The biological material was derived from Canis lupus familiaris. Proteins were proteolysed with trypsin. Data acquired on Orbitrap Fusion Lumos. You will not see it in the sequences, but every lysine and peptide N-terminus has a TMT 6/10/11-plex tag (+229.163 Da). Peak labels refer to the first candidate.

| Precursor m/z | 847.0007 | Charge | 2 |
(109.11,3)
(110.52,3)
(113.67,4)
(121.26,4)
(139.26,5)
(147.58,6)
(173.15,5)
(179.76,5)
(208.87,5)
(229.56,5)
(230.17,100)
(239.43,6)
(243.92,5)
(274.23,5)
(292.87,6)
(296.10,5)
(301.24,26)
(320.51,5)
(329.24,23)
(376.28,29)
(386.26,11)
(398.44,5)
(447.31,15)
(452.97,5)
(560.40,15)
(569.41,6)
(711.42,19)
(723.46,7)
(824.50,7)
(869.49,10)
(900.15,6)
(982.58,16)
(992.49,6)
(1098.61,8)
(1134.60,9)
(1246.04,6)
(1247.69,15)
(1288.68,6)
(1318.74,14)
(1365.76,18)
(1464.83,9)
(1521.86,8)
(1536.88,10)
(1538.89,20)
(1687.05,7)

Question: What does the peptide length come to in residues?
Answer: It contains 12 residues.

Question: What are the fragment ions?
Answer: {"y1 +K": 376.28, "y2 +A": 447.31, "y3 +L": 560.40, "y4 +Y": 723.46, "y5 +T": 824.50, "y7 +SA": 982.58, "b1 +V": 329.24, "b2 +G": 386.26, "b5 +PLD": 711.42, "b7 +SA": 869.49, "a1": 301.24, "whole tag": 230.17}

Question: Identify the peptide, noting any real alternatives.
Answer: VGPLDSATYLAK (confidence 99%)

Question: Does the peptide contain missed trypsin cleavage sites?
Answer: None present.

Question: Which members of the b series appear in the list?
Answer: b1, b2, b5 and b7.

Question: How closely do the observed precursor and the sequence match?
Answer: The calculated m/z comes out at 847.0005, for an error of +0.3 ppm.

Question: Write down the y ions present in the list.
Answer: y1, y2, y3, y4, y5 and y7.